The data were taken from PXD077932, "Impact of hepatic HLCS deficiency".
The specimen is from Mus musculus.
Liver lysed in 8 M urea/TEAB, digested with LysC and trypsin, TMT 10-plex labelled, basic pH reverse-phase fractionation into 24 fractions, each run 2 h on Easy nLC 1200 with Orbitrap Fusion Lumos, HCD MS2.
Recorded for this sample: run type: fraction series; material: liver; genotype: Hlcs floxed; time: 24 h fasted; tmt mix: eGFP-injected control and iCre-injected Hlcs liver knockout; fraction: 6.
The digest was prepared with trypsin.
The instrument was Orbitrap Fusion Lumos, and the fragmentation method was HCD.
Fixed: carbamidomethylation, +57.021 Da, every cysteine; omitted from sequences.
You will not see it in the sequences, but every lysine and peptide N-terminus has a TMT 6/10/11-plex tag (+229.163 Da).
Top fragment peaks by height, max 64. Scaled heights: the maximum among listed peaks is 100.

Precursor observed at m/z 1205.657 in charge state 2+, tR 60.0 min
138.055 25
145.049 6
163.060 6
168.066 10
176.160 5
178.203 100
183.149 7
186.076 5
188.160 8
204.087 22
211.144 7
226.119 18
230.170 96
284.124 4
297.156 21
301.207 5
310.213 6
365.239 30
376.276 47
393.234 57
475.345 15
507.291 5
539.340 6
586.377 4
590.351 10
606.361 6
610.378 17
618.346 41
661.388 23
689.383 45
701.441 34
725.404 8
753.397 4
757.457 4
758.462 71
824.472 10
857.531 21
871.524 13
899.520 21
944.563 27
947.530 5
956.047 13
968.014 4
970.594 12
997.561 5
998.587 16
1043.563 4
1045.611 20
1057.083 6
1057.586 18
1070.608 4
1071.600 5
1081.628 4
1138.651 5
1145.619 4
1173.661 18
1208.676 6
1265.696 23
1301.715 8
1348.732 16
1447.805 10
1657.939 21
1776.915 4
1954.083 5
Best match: YPQAPIVM[+15.9949]GYTSVGPEVK (almost certain)
Elemental formula: C105[13C]8H178N22[15N]2O31S; Precursor neutral mass: 2409.299 Da
Assignments:
230.170,tag ion
758.462,y5
393.234,b1
376.276,y1
689.383,b4
618.346,b3
701.441,y4
365.239,a1
944.563,y7
661.388,a4
1265.696,y10
1657.939,y14-64
297.156,int PQA
857.531,y6
899.520,b6
1045.611,y8
1173.661,p-64^2
226.119,int PQ
1348.732,y11-64
998.587,b7
475.345,y2
871.524,a6
970.594,a7
1447.805,y12-64
590.351,a3
1301.715,b10-64
211.144,int PI
183.149,int PI-28
310.213,int PIV
1208.676,y9
606.361,int PQAPIV
1954.083,y17-64
1138.651,b9-64
507.291,int PQAPI
1145.619,b8
586.377,y3-18
1081.628,b8-64
284.124,int GPE